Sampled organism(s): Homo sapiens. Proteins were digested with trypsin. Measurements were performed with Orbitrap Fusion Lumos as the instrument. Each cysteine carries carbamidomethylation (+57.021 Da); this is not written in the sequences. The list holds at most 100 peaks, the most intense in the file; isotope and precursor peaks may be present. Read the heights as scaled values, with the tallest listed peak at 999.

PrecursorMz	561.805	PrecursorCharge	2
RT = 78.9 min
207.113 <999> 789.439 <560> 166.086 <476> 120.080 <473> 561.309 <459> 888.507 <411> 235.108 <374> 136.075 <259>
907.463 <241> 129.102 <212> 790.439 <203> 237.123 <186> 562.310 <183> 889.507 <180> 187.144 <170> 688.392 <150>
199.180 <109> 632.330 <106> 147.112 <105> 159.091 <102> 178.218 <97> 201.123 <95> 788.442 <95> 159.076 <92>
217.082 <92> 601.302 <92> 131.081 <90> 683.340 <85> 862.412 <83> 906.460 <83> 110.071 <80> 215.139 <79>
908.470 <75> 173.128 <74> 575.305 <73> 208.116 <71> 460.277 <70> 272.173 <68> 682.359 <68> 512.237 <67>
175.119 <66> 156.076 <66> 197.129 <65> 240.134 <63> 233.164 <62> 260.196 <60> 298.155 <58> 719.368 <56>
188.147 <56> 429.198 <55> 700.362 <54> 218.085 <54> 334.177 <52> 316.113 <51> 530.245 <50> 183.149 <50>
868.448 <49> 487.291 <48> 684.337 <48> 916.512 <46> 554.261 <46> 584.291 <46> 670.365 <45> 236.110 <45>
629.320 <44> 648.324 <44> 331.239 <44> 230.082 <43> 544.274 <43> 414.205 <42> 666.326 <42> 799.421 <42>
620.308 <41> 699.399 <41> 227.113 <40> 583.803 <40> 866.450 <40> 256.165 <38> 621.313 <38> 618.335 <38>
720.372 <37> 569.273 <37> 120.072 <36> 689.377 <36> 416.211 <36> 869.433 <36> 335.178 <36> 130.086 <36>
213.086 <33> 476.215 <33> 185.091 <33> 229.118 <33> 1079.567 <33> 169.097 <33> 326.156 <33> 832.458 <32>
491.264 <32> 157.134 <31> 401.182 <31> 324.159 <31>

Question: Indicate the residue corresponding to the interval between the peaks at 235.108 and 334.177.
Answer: The interval measures 99.069 and matches valine (V), residue mass 99.068.

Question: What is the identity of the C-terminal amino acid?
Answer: K = lysine.

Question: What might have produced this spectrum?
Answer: SFVTLDEAIK (99%)

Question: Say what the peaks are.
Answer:
207.113: a(2)
789.439: y(7)
120.080: immonium F
888.507: y(8)
235.108: b(2)
129.102: y(1)-H2O
790.439: y(7) 13C
889.507: y(8) 13C
688.392: y(6)
147.112: y(1)
575.305: y(5)
208.116: a(2) 13C
460.277: y(4)
260.196: y(2)
429.198: LDEA internal
334.177: b(3)
316.113: DEA internal
236.110: b(2) 13C
331.239: y(3)
130.086: y(1)-NH3

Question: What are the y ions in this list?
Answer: y1, y2, y3, y4, y5, y6, y7 and y8.

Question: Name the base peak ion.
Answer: You are looking at a(2) at m/z 207.113, which corresponds to the first 2 residues (SF), charge 1+, minus CO.

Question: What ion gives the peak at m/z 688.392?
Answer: m/z 688.392 = y(6); the last 6 residues (LDEAIK), charge 1+.